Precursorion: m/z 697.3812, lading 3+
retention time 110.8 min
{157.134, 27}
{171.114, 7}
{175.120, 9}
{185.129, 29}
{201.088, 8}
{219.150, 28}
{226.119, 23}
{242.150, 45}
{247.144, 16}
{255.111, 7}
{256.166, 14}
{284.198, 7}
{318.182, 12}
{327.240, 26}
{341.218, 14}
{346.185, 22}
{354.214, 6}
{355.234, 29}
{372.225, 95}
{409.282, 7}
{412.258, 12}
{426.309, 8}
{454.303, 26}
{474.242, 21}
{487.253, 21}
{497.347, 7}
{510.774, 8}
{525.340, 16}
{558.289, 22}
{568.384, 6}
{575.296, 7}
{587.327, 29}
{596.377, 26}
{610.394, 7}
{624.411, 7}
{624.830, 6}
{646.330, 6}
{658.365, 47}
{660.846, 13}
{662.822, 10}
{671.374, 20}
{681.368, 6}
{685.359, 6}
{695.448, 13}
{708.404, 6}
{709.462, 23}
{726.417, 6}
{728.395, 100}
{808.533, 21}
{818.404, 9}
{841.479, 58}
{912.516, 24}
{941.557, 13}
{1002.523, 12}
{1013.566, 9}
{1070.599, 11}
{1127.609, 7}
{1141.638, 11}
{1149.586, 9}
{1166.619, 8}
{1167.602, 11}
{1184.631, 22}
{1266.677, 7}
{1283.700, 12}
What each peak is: 175.120 is y1 | 346.185 is y4 | 474.242 is y5 | 587.327 is y6 | 658.365 is y7 | 941.557 is y10 | 1070.599 is y11 | 1141.638 is y12 | 247.144 is b2 | 318.182 is b3 | 1149.586 is b12 | 818.404 is b9-H2O | 1002.523 is b11-H2O | 219.150 is a2 | 256.166 is LAA internal | 284.198 is VLA internal
Putative peptide: FVAASTSATLAEVLAALQGGGR
Probability: 90%
PTMs: none
Molecular formula: C91H152N26O30
Calculated mass: 2089.1168 Da
Precursor mass error: +2.4 ppm
Matched intensity: 23%
Backbone bonds with an ion: 10 of 21
Protein match: Uncharacterized protein (CHLRE_12g544600v5, A0A2K3D6M4)
Neutral mass: 2089.122 Da
Another precursor seems to contribute: LAGLVAALVVGNTALGLADPQK, 3+, precursor 697.75. Ions: 185.129 is b2 | 242.150 is b3 | 355.234 is b4 | 372.225 is y3 | 454.303 is b5 | 487.253 is y4 | 525.340 is b6 | 558.289 is y5 | 596.377 is b7 | 671.374 is y6 | 709.462 is b8 | 728.395 is y7 | 808.533 is b9 | 841.479 is y8 | 912.516 is y9 | 1013.566 is y10 | 1127.609 is y11 | 1184.631 is y12 | 1283.700 is y13

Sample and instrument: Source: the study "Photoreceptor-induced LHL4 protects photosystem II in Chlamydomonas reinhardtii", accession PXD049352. Source organism: Chlamydomonas reinhardtii. Cleaved with trypsin. Recorded on Orbitrap Exploris 480.